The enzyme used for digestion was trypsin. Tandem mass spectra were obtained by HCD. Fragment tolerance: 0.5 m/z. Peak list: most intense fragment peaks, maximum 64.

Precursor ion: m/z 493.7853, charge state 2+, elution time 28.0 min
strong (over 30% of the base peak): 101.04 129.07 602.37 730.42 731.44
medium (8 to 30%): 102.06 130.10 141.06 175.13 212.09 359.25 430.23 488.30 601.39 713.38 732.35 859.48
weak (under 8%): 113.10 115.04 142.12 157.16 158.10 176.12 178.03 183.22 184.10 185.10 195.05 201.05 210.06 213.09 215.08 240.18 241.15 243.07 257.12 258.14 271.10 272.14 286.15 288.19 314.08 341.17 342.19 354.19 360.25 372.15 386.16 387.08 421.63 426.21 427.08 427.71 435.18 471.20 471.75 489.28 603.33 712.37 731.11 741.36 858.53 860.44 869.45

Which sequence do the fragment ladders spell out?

A neutral mass of 985.556 Da follows from the precursor at m/z 493.7853 with charge 2+.

y series (read from the C-terminus; start 19.018, water plus a proton):
y1 175.13: +156.11 = R
y3 359.25: +184.12 = a mass that would fit A + L/I, or P + S
y4 488.30: +129.05 = E
y5 601.39: +113.09 = L/I
y6 730.42: +129.03 = E
y7 858.53: +128.11 = K/Q
MH+ exceeds the last y ion by 128.03, corresponding to K/Q

b ladder, starting at 1.007 for a proton, read from the N-terminus:
b2 257.12: +256.11 = tentatively K/Q + K/Q
b3 386.16: +129.04 = E
b? 741.36: +355.20 = residues left unassigned
End of the b ladder to MH+ - H2O: 227.19 = a mass that would fit A + R, or K/Q + V, or L/I + N

The complement of y 359.25 lies 113.04 from b 741.36: L/I
The complement of y 175.13 lies 71.08 from b 741.36: A

The match is the peptide QKEIEIAR. Its calculated mass is 985.556 Da. Telling L from I or K from Q takes more than these masses.

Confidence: high
Next best: KKELSEPR (very low)
Ion assignments for the first candidate: 101.04: a_1; 157.16: y_1-18; 158.10: y_1-17; 175.13: y_1; 240.18: b_2-17; 257.12: b_2; 342.19: y_3-17; 359.25: y_3; 386.16: b_3; 430.23: y_7^2; 488.30: y_4; 601.39: y_5; 712.37: y_6-18; 713.38: y_6-17; 730.42: y_6; 741.36: b_6; 858.53: y_7